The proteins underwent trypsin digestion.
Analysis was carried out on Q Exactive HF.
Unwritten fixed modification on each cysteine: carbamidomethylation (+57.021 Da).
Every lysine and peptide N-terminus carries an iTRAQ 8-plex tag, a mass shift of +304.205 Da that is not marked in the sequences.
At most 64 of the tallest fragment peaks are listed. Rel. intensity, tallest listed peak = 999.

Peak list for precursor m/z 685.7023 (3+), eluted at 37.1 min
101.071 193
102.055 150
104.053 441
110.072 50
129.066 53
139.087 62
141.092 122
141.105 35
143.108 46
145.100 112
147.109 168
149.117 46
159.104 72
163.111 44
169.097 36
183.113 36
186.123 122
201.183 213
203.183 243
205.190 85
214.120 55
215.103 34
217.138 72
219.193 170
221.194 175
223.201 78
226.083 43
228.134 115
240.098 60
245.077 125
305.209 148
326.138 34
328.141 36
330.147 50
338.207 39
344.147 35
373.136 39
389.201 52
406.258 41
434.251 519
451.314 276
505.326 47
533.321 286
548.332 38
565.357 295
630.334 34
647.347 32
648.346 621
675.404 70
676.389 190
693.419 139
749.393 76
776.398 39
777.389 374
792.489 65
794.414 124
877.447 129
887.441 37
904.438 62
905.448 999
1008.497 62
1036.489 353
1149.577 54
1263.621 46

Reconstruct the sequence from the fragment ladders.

With a charge of 3+, the precursor at m/z 685.7023 amounts to 2054.085 Da as a neutral molecule.

The y series goes from the C-terminus, and its starting value is water plus a proton (19.018):
y1 451.314: +432.296 = K(+304.21)
y2 565.357: +114.043 = N
y3 693.419: +128.062 = Q
y4 792.489: +99.070 = V
Step from the final y ion to the whole peptide (MH+): 1262.60 = a gap (residues unknown)

Start at 1.007 (a proton) and follow the b series from the N-terminus:
b1 434.251: +433.244 = E with the terminal +304.21
b2 533.321: +99.070 = V
b3 648.346: +115.025 = D
b4 777.389: +129.043 = E
b5 905.448: +128.059 = Q
b6 1036.489: +131.041 = M
b7 1149.577: +113.088 = L/I
b8 1263.621: +114.044 = N

Assigned peptide EVDEQMLNVQNK, theoretical mass 2054.093 Da. The steps do not tell L from I, so the letters chosen there are not shown by the ladders.

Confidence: almost certain, 99%
Annotated peaks: y1 at 451.314, y2 at 565.357, y3 at 693.419, y4 at 792.489, b1 at 434.251, b2 at 533.321, b3 at 648.346, b4 at 777.389, b5 at 905.448, b6 at 1036.489, b7 at 1149.577, b8 at 1263.621, y2-NH3 at 548.332, y3-H2O at 675.404, y3-NH3 at 676.389, b3-H2O at 630.334, b5-H2O at 887.441, a1 at 406.258, a2 at 505.326, a4 at 749.393, a5 at 877.447, a6 at 1008.497, NV-CO internal at 186.123, NV internal at 214.120, VD internal at 215.103, LN internal at 228.134, DE internal at 245.077, DEQ internal at 373.136, Q immonium at 101.071, E immonium at 102.055, M immonium at 104.053, whole tag at 305.209